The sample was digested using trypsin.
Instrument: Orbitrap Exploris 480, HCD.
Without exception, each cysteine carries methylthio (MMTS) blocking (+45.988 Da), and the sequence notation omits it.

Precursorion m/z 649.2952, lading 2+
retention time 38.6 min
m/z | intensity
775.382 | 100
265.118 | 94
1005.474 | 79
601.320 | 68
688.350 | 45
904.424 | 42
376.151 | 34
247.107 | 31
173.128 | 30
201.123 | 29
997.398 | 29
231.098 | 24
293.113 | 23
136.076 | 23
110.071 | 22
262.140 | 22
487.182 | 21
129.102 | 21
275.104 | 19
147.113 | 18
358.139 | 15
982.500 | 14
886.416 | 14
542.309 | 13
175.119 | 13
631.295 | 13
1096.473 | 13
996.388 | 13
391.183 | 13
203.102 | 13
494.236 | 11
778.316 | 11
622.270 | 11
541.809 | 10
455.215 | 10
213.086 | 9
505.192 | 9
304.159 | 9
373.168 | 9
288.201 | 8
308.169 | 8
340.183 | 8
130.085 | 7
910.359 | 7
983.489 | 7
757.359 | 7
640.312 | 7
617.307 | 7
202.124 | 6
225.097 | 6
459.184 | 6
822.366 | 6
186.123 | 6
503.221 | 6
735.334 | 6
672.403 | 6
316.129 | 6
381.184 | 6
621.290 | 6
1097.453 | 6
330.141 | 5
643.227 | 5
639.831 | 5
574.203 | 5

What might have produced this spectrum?
EYTESSPLEDK (prob. 99%)

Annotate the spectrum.
775.382  y7+
265.118  a2+
1005.474  y9+
601.320  y5+
688.350  y6+
904.424  y8+
376.151  b3-H2O+
231.098  TE internal
293.113  b2+
136.076  imm(Y)
262.140  y2+
129.102  y1-H2O+
275.104  b2-H2O+
147.113  y1+
886.416  y8-H2O+
391.183  y3+
203.102  TE-CO internal
494.236  y9-H2O++
455.215  PLED internal
213.086  TE-H2O internal
505.192  b4-H2O+
373.168  y3-H2O+
130.085  y1-NH3+